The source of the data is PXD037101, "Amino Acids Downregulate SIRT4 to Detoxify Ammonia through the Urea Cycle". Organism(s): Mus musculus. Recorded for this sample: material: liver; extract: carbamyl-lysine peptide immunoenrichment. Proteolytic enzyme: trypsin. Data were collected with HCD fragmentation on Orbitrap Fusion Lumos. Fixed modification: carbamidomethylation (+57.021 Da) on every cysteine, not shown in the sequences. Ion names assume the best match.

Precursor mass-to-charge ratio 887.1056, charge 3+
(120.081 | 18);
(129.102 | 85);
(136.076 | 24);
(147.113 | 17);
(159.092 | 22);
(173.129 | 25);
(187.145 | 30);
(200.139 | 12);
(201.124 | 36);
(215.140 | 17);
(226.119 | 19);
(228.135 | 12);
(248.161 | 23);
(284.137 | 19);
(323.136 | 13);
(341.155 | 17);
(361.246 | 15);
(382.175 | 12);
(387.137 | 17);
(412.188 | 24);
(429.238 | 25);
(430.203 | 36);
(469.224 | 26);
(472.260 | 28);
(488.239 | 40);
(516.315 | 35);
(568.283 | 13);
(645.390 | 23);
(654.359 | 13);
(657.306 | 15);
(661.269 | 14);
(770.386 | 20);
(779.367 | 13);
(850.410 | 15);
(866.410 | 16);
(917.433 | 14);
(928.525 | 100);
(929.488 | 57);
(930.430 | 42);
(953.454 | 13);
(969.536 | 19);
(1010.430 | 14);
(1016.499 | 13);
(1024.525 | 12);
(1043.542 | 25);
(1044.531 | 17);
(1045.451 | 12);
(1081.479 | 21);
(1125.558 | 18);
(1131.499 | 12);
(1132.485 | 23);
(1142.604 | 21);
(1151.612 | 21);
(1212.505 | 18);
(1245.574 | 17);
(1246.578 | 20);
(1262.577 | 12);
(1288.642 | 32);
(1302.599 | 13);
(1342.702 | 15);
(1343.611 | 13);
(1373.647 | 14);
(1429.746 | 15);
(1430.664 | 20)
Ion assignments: 928.525 is y8; 129.102 is y1-H2O; 1043.542 is y9; 412.188 is b4-H2O; 136.076 is Y immonium; 248.161 is y2; 645.390 is y6; 159.092 is W immonium; 1142.604 is y10; 147.113 is y1; 866.410 is b16^2; 1429.746 is y13; 850.410 is b8; 361.246 is y3; 779.367 is b7
Top hit: DDKASYVAWGHSTVVDPWGQVLTK (fairly confident, 90%)
PTMs: none
Elemental formula: C121H179N31O37
Theoretical neutral mass: 2658.3078 Da
Mass error: -4.8 ppm
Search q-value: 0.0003
Protein: Omega-amidase NIT2 (Nit2, Q9JHW2)
Protein's organism: Mus musculus
Neutral mass: 2658.295 Da